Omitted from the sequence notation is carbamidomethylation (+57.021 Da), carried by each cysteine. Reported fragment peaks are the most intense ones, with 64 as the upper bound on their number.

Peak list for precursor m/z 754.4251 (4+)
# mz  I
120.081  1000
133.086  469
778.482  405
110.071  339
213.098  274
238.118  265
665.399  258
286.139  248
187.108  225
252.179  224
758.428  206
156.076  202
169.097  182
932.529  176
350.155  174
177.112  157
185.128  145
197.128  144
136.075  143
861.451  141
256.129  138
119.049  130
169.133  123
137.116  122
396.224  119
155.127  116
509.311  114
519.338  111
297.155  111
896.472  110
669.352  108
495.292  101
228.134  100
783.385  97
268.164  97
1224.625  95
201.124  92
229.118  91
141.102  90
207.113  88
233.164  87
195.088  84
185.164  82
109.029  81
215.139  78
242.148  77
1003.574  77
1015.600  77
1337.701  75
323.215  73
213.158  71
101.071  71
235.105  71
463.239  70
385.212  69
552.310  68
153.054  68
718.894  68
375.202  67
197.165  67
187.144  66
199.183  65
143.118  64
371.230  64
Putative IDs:
1. LPAGAVVGIPASFLGDLVINTNHPVVIHGH, high, 90%
Mods: none | Elemental formula: C139H220N38O37 | Share of listed intensity explained: 53% | Backbone bonds with an ion: 12 of 29 | Species: Homo sapiens | Neutral mass: 3013.671 Da | Stretches of unproven order: L1-V6, V7-G8, P10-L14, G15-L17, N20-H23, P24-V26
Annotation:
mz,ion
110.071,immonium H
120.081,immonium F
156.076,y1
195.088,y2-H2O
213.098,y2
228.134,GAV internal
238.118,PAS-H2O internal
256.129,PAS internal
268.164,GIP internal
286.139,LGD internal
297.155,PAGA internal
350.155,y3
396.224,PAGAV internal
463.239,y4
495.292,PAGAVV internal
509.311,b6
665.399,b8
669.352,y12^2
718.894,y13^2
758.428,y7
778.482,b9
861.451,y16^2
1015.600,b12-H2O
1224.625,y11
1337.701,y12

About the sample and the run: organism=Homo sapiens. Fragmentation was carried out by HCD.